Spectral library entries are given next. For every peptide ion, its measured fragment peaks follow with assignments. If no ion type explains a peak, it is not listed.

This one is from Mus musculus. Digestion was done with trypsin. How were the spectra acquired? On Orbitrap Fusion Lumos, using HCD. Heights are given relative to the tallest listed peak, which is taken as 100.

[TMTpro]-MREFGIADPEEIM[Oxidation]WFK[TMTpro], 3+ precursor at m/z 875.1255
102.055 2 immonium E
120.081 4 immonium F
159.092 6 immonium W
227.102 4 internal PE
261.126 2 internal IM[Oxidation]
305.215 6 cleaved tag
356.146 8 internal PEE
451.320 32 y1
463.247 3 b5++
469.230 4 internal PEEI
519.789 6 b6++
555.307 4 b7++
598.389 41 y2
612.822 100 b8++
661.347 4 b9++
725.871 14 b10++
767.438 3 y3-NH3
784.470 24 y3
790.391 28 b11++
846.935 9 b12++
867.507 18 y4-CH4SO
908.463 4 b5-NH3
931.497 5 y4
1207.613 3 b8-NH3
1224.637 52 b8
1335.727 9 y8-CH4SO
1579.774 6 b11
Conf.: 0.99

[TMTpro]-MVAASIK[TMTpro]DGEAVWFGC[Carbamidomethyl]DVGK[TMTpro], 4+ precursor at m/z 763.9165
120.081 11 immonium F
159.092 35 immonium W
187.108 3 internal DV-CO
215.103 2 internal DV
218.060 3 internal GC[Carbamidomethyl]
276.065 9 internal C[Carbamidomethyl]D
302.099 2 internal DGE
305.215 8 cleaved tag
306.160 7 internal WF-CO
333.086 8 internal GC[Carbamidomethyl]D
334.155 4 internal WF
365.128 4 internal FGC[Carbamidomethyl]
373.135 2 internal DGEA
391.177 3 internal WFG
436.255 10 b1
451.320 27 y1
480.155 9 internal FGC[Carbamidomethyl]D
508.342 100 y2
535.323 9 b2
548.336 3 internal K[TMTpro]D
605.357 2 internal K[TMTpro]DG
606.361 13 b3
607.411 25 y3
655.412 24 b7++
677.397 11 b4
712.926 20 b8++
722.437 16 y4
734.401 4 internal K[TMTpro]DGE
741.436 7 b9++
746.419 8 b5-H2O
805.958 32 b10++
832.468 3 b11-H2O++
841.476 75 b11++
859.511 5 b6-H2O
882.002 4 b12-H2O++
882.468 7 y5
891.010 82 b12++
939.489 21 y6
984.049 9 b13++
1057.585 4 b14++
1077.589 3 b15-NH3++
1086.096 3 b15++
1086.558 8 y7
1223.622 3 b17++
1272.634 4 y8
Conf.: 0.99